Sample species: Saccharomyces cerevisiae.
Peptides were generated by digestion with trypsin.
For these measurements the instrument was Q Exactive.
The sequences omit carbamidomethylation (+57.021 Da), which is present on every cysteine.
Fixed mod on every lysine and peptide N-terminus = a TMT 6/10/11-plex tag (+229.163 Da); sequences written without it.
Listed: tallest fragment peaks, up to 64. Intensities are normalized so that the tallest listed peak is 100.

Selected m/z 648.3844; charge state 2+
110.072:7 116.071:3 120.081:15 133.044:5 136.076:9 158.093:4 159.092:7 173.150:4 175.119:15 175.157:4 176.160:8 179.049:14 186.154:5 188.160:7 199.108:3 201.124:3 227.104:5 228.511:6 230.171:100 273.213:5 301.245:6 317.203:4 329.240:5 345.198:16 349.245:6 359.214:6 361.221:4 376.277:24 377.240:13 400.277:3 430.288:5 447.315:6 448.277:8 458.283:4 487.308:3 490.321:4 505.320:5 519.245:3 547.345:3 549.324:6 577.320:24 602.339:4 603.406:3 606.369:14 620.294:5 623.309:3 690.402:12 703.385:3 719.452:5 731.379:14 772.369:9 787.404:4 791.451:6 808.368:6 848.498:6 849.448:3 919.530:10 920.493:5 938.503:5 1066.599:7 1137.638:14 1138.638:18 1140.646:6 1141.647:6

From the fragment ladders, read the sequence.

Precursor (2+) at m/z 648.3844: neutral mass 1294.754 Da.

We read the y series from the C-terminus, starting from water plus a proton (19.018):
y1 376.277: +357.259 = K(+229.16)
y2 505.320: +129.043 = E
y3 606.369: +101.049 = T
y4 719.452: +113.083 = L/I
y5 848.498: +129.046 = E
y6 919.530: +71.032 = A
Remainder from the last y ion to MH+: 376.23 = F with the terminal +229.16

b series, N-terminal residue first, counted from a proton (1.007):
b1 377.240: +376.233 = F with the terminal +229.16
b2 448.277: +71.037 = A
b3 577.320: +129.043 = E
b4 690.402: +113.082 = L/I
b5 791.451: +101.049 = T
b6 920.493: +129.042 = E
Step from the last b ion to MH+ less water: 357.26 = K(+229.16)

FAEITEK matches; calculated mass 1294.754 Da. Telling L from I takes more than these masses.

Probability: 99%
Fragment annotation: y1 (376.277), y2 (505.320), y3 (606.369), y4 (719.452), y5 (848.498), y6 (919.530), b1 (377.240), b2 (448.277), b3 (577.320), b4 (690.402), b5 (791.451), b6 (920.493), y2-H2O (487.308), a1 (349.245), a3 (549.324), imm. F (120.081), intact tag (230.171)